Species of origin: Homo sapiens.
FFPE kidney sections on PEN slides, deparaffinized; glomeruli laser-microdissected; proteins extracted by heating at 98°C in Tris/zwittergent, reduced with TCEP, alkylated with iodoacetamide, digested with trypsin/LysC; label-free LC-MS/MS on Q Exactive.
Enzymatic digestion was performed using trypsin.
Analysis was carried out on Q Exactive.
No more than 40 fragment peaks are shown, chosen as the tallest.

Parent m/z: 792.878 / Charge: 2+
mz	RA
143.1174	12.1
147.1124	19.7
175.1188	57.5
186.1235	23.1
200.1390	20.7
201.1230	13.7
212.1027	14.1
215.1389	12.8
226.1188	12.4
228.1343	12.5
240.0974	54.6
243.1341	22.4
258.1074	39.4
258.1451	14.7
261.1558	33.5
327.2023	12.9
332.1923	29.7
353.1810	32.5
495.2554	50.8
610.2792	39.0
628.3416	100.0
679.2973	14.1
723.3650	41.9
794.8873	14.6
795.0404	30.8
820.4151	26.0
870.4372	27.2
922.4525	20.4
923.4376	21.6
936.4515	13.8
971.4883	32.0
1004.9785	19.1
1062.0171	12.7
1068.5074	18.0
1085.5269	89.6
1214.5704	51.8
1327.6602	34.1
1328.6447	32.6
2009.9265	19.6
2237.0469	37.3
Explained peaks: 147.11 y1; 261.16 y2; 332.19 y3; 495.26 y4; 610.28 y5; 723.37 y6; 870.44 y7; 971.49 y8; 1085.53 y9; 1214.57 y10; 1327.66 y11; 258.11 b2; 1068.51 y9-NH3; 240.10 b2-H2O; 353.18 b3-H2O; 215.14 int. LE-CO; 243.13 int. LE
Sequences that fit:
1) EQLENTFLDYANK	secure
Modified residues: none | Elemental formula: C70H105N17O25 | Cleavages seen: 11 of 12 | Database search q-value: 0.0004 | Source protein: Calcium homeostasis modulator protein 5 (CALHM5, Q8N5C1) | Location: 224-236 | Species: Homo sapiens | Observed mass: 1583.741 Da | Order not shown by the fragments: E1-Q2